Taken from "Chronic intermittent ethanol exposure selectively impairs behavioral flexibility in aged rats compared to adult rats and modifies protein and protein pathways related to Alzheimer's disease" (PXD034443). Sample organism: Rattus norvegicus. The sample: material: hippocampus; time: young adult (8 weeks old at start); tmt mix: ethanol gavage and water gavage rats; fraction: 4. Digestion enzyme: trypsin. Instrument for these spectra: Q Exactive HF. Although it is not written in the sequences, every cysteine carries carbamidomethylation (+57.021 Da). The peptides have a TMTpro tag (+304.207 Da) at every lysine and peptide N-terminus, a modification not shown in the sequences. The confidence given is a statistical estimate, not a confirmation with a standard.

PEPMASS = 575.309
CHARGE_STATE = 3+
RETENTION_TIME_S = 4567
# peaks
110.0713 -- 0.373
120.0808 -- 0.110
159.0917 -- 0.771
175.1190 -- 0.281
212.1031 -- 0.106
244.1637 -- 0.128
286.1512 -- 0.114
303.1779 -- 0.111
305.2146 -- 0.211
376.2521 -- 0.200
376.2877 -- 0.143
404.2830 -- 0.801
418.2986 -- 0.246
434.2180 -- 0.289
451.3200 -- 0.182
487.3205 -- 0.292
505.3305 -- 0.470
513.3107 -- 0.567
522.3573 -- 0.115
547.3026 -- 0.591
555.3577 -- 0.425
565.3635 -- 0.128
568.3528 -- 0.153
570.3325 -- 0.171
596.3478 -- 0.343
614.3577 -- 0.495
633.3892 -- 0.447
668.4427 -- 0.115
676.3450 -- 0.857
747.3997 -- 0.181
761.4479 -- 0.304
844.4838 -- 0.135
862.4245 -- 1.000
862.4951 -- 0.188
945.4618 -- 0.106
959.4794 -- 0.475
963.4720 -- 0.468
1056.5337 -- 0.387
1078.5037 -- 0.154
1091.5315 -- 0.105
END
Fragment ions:
175.1190 → y1
303.1779 → y2
434.2180 → y3
547.3026 → y4
676.3450 → y5
862.4245 → y6
963.4720 → y7
1091.5315 → y8
404.2830 → b1
505.3305 → b2
633.3892 → b3
761.4479 → b4
862.4951 → b5
286.1512 → y2-NH3
945.4618 → y7-H2O
487.3205 → b2-H2O
844.4838 → b5-H2O
376.2877 → a1
159.0917 → imm W
305.2146 → tag ion
Candidate sequences: {"VTQQTWEIMQR": 0.99}
Modifications: only the fixed ones | Formula: C69[13C]7H123N19[15N]2O22S | Monoisotopic mass: 1722.9048 Da | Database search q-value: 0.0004 | Order not fixed by the main ion series: none